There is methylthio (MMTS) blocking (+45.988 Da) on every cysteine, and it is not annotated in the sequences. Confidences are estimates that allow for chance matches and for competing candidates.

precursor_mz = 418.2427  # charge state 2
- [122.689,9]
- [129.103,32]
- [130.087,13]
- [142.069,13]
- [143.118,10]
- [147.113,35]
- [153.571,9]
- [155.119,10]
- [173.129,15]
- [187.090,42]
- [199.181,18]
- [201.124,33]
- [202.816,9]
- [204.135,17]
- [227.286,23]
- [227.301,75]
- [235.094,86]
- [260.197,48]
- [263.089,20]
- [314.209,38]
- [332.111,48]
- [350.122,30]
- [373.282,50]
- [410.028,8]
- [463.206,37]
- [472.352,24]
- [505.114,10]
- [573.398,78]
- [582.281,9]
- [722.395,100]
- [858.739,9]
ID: LCTVLLK
Probability correct: 0.99
Formula: C37H70N8O9S2
Precursor mass error: +0.2 ppm
Cleavages seen: 6 of 6
Stretches of unproven order: none
Assigned peaks: 129.103 = y1-H2O; 130.087 = y1-NH3; 147.113 = y1; 173.129 = internal TV-CO; 201.124 = internal TV; 235.094 = a2; 260.197 = y2; 263.089 = b2; 314.209 = internal TVL; 332.111 = internal CTV-H2O; 350.122 = internal CTV; 373.282 = y3; 463.206 = b4; 472.352 = y4; 573.398 = y5; 722.395 = y6

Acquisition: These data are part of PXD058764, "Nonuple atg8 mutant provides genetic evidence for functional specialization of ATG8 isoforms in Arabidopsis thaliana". Taxonomy: Arabidopsis thaliana. Sample details: strain: Col-0; material: seedlings, 7-day-old; extract: streptavidin pull-down of biotinylated proteins, on-bead trypsin digest. Proteolysis: trypsin. Fragmentation: HCD; instrument: Orbitrap Exploris 480.